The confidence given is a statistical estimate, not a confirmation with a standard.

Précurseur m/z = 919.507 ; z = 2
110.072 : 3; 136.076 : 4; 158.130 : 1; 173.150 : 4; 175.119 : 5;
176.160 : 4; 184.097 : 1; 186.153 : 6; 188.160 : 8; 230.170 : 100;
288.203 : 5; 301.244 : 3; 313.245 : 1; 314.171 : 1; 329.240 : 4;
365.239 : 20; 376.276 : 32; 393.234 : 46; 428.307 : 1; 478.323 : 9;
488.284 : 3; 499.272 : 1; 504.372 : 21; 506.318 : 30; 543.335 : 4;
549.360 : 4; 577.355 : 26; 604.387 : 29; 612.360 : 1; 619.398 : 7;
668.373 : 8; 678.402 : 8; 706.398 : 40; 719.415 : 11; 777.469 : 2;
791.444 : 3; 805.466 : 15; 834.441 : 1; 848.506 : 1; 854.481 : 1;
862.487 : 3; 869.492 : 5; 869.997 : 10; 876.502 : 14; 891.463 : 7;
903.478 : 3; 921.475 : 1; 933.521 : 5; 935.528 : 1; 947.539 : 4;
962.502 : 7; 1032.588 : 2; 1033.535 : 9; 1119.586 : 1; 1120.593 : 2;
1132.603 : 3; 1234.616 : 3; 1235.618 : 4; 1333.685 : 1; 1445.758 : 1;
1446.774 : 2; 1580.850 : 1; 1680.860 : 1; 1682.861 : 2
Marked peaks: 376.276 -> y1, 604.387 -> y2, 719.415 -> y3, 834.441 -> y4, 891.463 -> y5, 962.502 -> y6, 1033.535 -> y7, 1132.603 -> y8, 1445.758 -> y11, 393.234 -> b1, 506.318 -> b2, 577.355 -> b3, 706.398 -> b4, 805.466 -> b5, 876.502 -> b6, 947.539 -> b7, 1119.586 -> b9, 1234.616 -> b10, 365.239 -> a1, 478.323 -> a2, 549.360 -> a3, 678.402 -> a4, 777.469 -> a5, 848.506 -> a6, 314.171 -> int(LAE), 136.076 -> imm Y, 230.170 -> intact tag, 1120.593 -> b9 13C, 1235.618 -> b10 13C
Call: [TMT6plex]-YLAEVAAGDDK[Succinyl]K[TMT6plex]
Assignment confidence: 0.90
Elemental formula: C76[13C]8H134N16[15N]2O27 | Calculated mass: 1836.9875 Da | Explained intensity: 77% | From protein: 14-3-3 protein zeta/delta (Ywhaz, P63101) | Residues: 128-139 | Precursor neutral mass: 1836.999 Da

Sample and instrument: Organism(s): Mus musculus. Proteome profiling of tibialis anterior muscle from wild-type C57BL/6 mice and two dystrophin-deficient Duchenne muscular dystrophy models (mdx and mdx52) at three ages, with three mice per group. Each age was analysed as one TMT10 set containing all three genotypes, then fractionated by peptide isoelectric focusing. Sample conditions: strain: C57BL/6 background; material: tibialis anterior muscle; health: mixed: healthy and Duchenne muscular dystrophy models; multiplexed genotypes: wild type, mdx, mdx52 (3 mice each); fraction: IEF fraction 17. Proteolysis was carried out with trypsin. Precursors were fragmented using HCD; instrument: Q Exactive.